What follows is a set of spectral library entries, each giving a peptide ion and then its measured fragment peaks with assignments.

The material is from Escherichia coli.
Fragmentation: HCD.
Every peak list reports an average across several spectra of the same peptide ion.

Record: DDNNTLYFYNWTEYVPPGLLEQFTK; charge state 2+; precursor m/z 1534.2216
282.392 : 0.011; 365.219 : 0.014 "int PPGL"; 395.229 : 0.016 "y3"; 478.303 : 0.019 "int PPGLL";
523.289 : 0.023 "y4"; 542.184 : 0.033 "b5-H2O"; 543.172 : 0.014 "b5-NH3"; 560.193 : 0.032 "b5";
607.346 : 0.036 "int PPGLLE"; 638.243 : 0.019; 639.229 : 0.017; 652.330 : 0.034 "y5";
655.267 : 0.030 "b6-H2O"; 656.256 : 0.028 "b6-NH3"; 673.280 : 0.020 "b6"; 735.404 : 0.032;
765.414 : 0.034 "y6"; 774.317 : 0.018; 801.307 : 0.017; 802.294 : 0.017;
818.331 : 0.019 "b7-H2O"; 819.317 : 0.038 "b7-NH3"; 836.338 : 0.020 "b7"; 882.474 : 0.033;
935.521 : 0.061 "y8"; 966.380 : 0.032 "b8-NH3"; 983.523 : 0.021; 1001.530 : 0.030;
1032.576 : 0.072 "y9"; 1111.622 : 0.051 "y10-H2O"; 1129.627 : 1.000 "y10"; 1228.698 : 0.058 "y11";
1391.755 : 0.030 "y12"; 1446.596 : 0.021 "b11"; 1520.800 : 0.024 "y13"; 1621.844 : 0.039 "y14";
1807.937 : 0.021 "y15"; 1922.944 : 0.030; 2086.036 : 0.024; 2233.098 : 0.023
Confidence in the match: 99%

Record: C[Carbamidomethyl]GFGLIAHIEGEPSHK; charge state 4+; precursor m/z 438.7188
129.102 : 0.389 "y1-H2O"; 133.043 : 0.294 "a1"; 143.118 : 0.281; 147.113 : 0.250 "y1";
169.097 : 0.358; 175.119 : 0.274; 177.102 : 0.314 "y3-H2O++"; 199.180 : 0.389;
200.139 : 0.456; 201.123 : 0.217; 209.104 : 0.382; 218.060 : 0.403 "b2";
225.098 : 0.255; 229.118 : 0.429; 234.632 : 0.317 "y4++"; 284.171 : 0.261 "y2";
325.703 : 1.000; 365.128 : 0.343 "b3"; 369.224 : 0.432; 371.203 : 0.271 "y3";
422.149 : 0.282 "b4"; 450.246 : 0.205 "y4-H2O"; 468.257 : 0.753 "y4"; 482.310 : 0.303;
507.238 : 0.187; 508.251 : 0.221 "y9-H2O++"; 515.284 : 0.274; 517.258 : 0.249 "y9++";
548.283 : 0.916; 552.775 : 0.221 "y10++"; 553.348 : 0.277; 609.316 : 0.209 "y11++";
647.352 : 0.357; 649.406 : 0.421; 650.399 : 0.811; 655.339 : 0.197;
673.352 : 0.321; 762.376 : 0.351; 783.362 : 0.241 "y7"; 896.447 : 0.288 "y8"
Confidence in the match: 99%